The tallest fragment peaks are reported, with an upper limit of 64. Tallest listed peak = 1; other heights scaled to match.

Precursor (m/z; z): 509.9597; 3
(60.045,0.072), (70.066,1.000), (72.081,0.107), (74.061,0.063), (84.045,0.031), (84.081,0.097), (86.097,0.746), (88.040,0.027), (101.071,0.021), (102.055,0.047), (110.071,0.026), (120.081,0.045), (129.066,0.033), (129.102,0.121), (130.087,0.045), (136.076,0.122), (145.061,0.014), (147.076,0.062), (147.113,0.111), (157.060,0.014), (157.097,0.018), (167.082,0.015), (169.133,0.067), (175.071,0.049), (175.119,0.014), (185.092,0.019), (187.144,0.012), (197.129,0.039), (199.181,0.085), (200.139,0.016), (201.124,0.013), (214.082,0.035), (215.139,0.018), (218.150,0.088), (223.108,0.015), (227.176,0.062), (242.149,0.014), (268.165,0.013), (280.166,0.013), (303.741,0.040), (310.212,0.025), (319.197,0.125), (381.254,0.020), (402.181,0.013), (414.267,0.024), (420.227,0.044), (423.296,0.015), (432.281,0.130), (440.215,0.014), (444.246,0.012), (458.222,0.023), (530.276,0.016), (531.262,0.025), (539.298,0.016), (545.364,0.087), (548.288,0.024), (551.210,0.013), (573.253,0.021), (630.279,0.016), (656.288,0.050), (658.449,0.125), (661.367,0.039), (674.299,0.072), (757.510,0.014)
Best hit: DDKVDTPVLILTAK 99%
Molecular formula: C68H118N16O23
Mass error: +1.1 ppm
Intensity explained: 78%
Bond coverage: 9 of 13
Ion assignments: 70.066 -> Imm-P; 86.097 -> Imm-L/I; 432.281 -> y4; 658.449 -> y6; 319.197 -> y3; 129.102 -> y1-H2O; 147.113 -> y1; 72.081 -> Imm-V; 84.081 -> Imm-K-NH3; 218.150 -> y2; 545.364 -> y5; 199.181 -> internal-LI-CO; 674.299 -> b6; 169.133 -> internal-PV-CO; 74.061 -> y1^2; 227.176 -> internal-LI; 656.288 -> b6-H2O; 130.087 -> y1-NH3; 197.129 -> internal-PV; 88.040 -> a1; 310.212 -> internal-PVL; 414.267 -> y4-H2O; 458.222 -> b4; 573.253 -> b5; 215.139 -> internal-LT; 200.139 -> y2-H2O; 423.296 -> internal-PVLI; 440.215 -> b4-H2O; 201.124 -> y2-NH3; 444.246 -> internal-KVDT; 187.144 -> internal-LT-CO

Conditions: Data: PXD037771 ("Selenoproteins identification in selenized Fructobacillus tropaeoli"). The sample comes from Fructobacillus tropaeoli. Peptides were produced with trypsin as the protease. Measured on Q Exactive HF (HCD).